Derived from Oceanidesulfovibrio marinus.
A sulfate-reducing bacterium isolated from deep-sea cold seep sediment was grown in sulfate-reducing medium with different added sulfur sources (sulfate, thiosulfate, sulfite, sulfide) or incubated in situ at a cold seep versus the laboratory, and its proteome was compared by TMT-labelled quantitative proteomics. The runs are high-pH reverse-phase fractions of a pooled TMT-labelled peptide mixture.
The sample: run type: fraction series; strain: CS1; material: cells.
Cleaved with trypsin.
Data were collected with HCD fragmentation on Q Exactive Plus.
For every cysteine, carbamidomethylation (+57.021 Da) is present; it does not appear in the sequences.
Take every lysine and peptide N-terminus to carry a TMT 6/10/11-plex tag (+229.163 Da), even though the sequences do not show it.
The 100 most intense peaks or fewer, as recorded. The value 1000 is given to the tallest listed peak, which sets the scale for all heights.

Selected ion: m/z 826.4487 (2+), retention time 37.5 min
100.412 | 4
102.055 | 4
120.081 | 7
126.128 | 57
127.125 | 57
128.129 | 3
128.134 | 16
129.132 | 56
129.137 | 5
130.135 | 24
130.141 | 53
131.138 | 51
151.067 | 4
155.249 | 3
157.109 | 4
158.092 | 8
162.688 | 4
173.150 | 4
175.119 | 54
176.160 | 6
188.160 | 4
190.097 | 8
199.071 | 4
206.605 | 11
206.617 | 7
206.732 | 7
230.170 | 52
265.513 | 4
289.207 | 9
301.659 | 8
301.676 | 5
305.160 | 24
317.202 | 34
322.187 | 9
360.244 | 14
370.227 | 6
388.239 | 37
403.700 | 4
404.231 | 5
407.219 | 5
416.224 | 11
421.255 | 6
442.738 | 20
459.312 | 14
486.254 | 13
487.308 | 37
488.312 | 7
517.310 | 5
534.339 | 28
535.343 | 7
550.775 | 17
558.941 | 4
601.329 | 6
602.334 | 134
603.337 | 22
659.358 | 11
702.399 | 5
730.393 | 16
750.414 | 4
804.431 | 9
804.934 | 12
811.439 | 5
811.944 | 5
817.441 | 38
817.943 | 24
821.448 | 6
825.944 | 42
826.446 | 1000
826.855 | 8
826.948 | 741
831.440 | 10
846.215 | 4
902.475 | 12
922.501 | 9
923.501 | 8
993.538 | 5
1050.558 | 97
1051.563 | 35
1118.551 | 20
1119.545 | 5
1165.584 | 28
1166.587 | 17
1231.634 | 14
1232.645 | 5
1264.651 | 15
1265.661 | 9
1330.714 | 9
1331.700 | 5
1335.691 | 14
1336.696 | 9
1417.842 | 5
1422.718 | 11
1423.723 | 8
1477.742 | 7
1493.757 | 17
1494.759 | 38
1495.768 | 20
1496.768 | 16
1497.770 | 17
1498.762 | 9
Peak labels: y1 175.12 | y2 322.19 | y3 421.26 | y4 534.34 | y6 750.41 | y7 821.45 | y8 922.50 | y9 993.54 | y10 1050.56 | y11 1165.58 | y12 1264.65 | y13 1335.69 | b1 317.20 | b2 388.24 | b3 487.31 | b4 602.33 | b5 659.36 | b6 730.39 | b7 831.44 | b8 902.48 | b10 1118.55 | b11 1231.63 | b12 1330.71 | y1-H2O 157.11 | y1-NH3 158.09 | y2-NH3 305.16 | y3-NH3 404.23 | y4-NH3 517.31 | y7-NH3 804.43 | b2-H2O 370.23 | a1 289.21 | a2 360.24 | a3 459.31 | a6 702.40 | precursor-H2O++ 817.44 | precursor++ 826.45 | immonium E 102.06 | immonium F 120.08 | whole tag 230.17 | tag reporter 126.13 | tag reporter 127.13 | tag reporter 128.13 | tag reporter 128.13 | tag reporter 129.13 | tag reporter 129.14 | tag reporter 130.14 | tag reporter 130.14 | tag reporter 131.14 | b3 isotope 488.31 | y4 isotope 535.34 | b4 isotope 603.34 | precursor-H2O++ isotope 817.94 | precursor++ isotope 826.95 | y8 isotope 923.50 | y10 isotope 1051.56 | b10 isotope 1119.55 | y11 isotope 1166.59 | b11 isotope 1232.65 | y12 isotope 1265.66 | y13 isotope 1336.70
Proposed peptides:
- SAVDGATASELVFR | high, 99%
Chemical formula: C69[13C]4H119N18[15N]O24
Calculated monoisotopic mass: 1650.8780 Da
Precursor mass error: +2.9 ppm
Protein: inorganic diphosphatase (DQK91_20870, A0A6M4XCM7)
Position in protein: 187-200
Taxon: Oceanidesulfovibrio marinus